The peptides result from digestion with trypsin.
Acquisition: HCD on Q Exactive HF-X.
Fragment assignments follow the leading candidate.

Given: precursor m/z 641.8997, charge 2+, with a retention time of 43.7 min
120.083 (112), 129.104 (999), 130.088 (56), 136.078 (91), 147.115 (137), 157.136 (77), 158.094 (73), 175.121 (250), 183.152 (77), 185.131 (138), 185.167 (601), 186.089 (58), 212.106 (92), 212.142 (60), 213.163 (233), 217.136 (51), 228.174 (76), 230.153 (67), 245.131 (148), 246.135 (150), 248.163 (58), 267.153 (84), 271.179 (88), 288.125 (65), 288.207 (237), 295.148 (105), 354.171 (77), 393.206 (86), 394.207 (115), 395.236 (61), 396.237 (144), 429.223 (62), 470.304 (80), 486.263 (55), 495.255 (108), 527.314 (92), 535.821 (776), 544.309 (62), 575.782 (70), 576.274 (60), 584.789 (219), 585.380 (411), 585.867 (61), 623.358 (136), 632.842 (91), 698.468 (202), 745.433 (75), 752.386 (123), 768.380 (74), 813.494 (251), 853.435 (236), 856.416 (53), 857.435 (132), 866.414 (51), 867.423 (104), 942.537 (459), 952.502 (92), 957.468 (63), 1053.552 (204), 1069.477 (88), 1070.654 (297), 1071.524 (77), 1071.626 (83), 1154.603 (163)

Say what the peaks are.
158.094 [y1-NH3] | 175.121 [y1] | 185.167 [a2] | 213.163 [b2] | 470.304 [b4] | 486.263 [internal-KEDL] | 535.821 [y9(2+)] | 585.380 [y5] | 698.468 [y6] | 813.494 [y7] | 942.537 [y8]

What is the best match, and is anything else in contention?
IVKEDLPIISR
P(correct): 99%
Not ruled out: none